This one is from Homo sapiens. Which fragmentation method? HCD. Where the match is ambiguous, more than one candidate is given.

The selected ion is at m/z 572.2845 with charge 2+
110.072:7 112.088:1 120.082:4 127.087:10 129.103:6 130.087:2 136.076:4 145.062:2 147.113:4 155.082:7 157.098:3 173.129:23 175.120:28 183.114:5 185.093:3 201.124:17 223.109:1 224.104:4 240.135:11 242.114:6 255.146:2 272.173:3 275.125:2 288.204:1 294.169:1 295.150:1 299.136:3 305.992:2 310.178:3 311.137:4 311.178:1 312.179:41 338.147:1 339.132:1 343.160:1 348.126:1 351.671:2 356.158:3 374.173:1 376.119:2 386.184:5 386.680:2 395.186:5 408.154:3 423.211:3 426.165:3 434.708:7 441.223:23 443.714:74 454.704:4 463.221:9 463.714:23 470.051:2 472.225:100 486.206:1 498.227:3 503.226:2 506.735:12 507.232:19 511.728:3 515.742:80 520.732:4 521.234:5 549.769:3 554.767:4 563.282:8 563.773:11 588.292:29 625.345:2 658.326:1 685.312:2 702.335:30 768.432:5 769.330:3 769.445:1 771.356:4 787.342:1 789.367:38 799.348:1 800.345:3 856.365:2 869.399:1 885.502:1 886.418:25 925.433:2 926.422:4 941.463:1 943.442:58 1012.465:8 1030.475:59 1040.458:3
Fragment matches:
y1: 175.120
y2: 312.179
y3: 441.223
y4: 588.292
y5: 702.335
y5(2+): 351.671
y6: 789.367
y6(2+): 395.186
y7: 886.418
y7(2+): 443.714
y8: 943.442
y8(2+): 472.225
y9: 1030.475
y9(2+): 515.742
b2: 201.124
y2-18: 294.169
y2-17: 295.150
y3-18: 423.211
y5-17: 685.312
y5-17(2+): 343.160
y6-18: 771.356
y6-18(2+): 386.184
y7-17: 869.399
y7-18(2+): 434.708
y8-18: 925.433
y8-17: 926.422
y8-18(2+): 463.221
y8-17(2+): 463.714
y9-18: 1012.465
y9-18(2+): 506.735
y9-17(2+): 507.232
b2-18: 183.114
b3-18: 240.135
a2: 173.129
precursor-18(2+): 563.282
precursor-17(2+): 563.773
internal GP-28: 127.087
internal SG: 145.062
internal GP: 155.082
internal PS-28: 157.098
internal PS: 185.093
internal SGP-18: 224.104
internal SGP: 242.114
internal PSN: 299.136
internal GPSN: 356.158
imm. H: 110.072
imm. R-17: 112.088
imm. F: 120.082
Peptide: ISGPSNFEHR
Confidence in the match: 0.99
Mods: none; Chemical formula: C49H74N16O16; Monoisotopic mass: 1142.5469 Da; Precursor error: +6.6 ppm; Intensity explained: 88%; From protein: Serine/threonine-protein kinase PAK 5 (PAK5, Q9P286); Residues: 11-20; Taxon: Homo sapiens; Neutral mass: 1142.554 Da; Residues the ladder does not order: none